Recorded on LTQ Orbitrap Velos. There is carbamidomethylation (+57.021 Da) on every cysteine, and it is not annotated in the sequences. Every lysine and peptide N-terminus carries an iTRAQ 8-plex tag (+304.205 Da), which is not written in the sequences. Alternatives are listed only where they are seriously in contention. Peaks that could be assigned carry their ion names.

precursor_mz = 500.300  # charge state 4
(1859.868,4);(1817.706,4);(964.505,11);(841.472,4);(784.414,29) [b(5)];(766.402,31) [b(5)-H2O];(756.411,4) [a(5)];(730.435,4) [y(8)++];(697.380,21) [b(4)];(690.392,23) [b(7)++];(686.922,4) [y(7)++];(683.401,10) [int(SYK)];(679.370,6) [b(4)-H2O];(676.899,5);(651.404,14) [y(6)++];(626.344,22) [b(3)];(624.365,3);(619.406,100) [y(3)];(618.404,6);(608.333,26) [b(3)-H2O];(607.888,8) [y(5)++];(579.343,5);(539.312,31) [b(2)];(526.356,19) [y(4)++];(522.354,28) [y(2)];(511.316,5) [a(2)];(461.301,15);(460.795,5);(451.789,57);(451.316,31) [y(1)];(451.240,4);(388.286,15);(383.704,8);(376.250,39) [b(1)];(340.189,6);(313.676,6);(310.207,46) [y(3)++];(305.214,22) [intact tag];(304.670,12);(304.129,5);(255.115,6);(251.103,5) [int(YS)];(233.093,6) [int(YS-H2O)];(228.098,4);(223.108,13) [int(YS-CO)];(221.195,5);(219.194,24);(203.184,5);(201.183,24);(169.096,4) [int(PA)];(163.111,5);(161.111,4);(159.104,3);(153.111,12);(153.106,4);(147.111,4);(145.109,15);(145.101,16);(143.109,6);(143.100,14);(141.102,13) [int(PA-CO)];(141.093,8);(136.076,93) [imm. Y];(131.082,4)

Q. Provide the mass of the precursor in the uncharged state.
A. (m/z − 1.00728) × 4 = 1997.171 Da.

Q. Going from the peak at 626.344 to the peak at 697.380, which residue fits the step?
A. Delta = 71.036; match: alanine (A) (residue mass 71.037).

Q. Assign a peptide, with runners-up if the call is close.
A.
1) AYSASYKPAK [secure, 99%]

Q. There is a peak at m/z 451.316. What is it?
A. At m/z 451.316: y(1), corresponding to the last residue (K), charge 1+.

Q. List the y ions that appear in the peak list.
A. y1, y2, y3, y4, y5, y6, y7 and y8.

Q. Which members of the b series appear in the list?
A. b1, b2, b3, b4, b5 and b7.